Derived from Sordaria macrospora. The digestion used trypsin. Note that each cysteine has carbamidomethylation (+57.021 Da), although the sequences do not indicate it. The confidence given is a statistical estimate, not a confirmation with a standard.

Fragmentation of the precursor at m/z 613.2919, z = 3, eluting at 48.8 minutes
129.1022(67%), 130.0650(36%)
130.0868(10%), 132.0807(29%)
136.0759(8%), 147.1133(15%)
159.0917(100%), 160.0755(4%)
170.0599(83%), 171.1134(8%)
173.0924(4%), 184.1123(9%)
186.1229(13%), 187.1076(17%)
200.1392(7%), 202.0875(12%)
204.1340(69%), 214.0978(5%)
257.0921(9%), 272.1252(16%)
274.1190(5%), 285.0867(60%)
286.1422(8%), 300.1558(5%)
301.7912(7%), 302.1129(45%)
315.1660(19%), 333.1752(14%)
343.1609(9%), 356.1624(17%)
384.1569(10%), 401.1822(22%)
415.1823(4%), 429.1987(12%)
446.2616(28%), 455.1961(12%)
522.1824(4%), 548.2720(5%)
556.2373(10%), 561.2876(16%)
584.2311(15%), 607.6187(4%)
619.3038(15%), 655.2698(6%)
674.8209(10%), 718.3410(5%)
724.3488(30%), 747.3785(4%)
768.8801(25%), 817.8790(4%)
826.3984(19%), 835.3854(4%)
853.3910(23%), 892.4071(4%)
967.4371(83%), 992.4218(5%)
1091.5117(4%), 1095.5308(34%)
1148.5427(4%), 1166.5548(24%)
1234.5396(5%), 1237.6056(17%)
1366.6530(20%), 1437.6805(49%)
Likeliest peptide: WDVAEAAKNEYDLEGK (confident)
Mods: none
Chemical formula: C81H120N20O29
Precursor error: +0.5 ppm
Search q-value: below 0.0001
Protein's organism: Sordaria macrospora
Neutral mass: 1836.854 Da
Order not fixed by the main ion series: none
Peak annotations:
m/z 147.1133: y1
m/z 204.1340: y2
m/z 333.1752: y3
m/z 446.2616: y4
m/z 561.2876: y5
m/z 724.3488: y6
m/z 853.3910: y7
m/z 967.4371: y8
m/z 1095.5308: y9
m/z 548.2720: y9^2+
m/z 1166.5548: y10
m/z 1237.6056: y11
m/z 619.3038: y11^2+
m/z 1366.6530: y12
m/z 1437.6805: y13
m/z 768.8801: y14^2+
m/z 826.3984: y15^2+
m/z 302.1129: b2
m/z 401.1822: b3
m/z 817.8790: b14^2+
m/z 129.1022: y1-18
m/z 130.0868: y1-17
m/z 186.1229: y2-18
m/z 187.1076: y2-17
m/z 315.1660: y3-18
m/z 835.3854: y7-18
m/z 1148.5427: y10-18
m/z 674.8209: y12-18^2+
m/z 274.1190: a2
m/z 607.6187: precursor-17^3+
m/z 171.1134: VA internal
m/z 200.1392: AK internal
m/z 272.1252: AEA internal
m/z 286.1422: DVA internal
m/z 300.1558: VAE internal
m/z 343.1609: AEAA internal
m/z 415.1823: DVAE internal
m/z 522.1824: NEYD internal
m/z 136.0759: imm Y
m/z 159.0917: imm W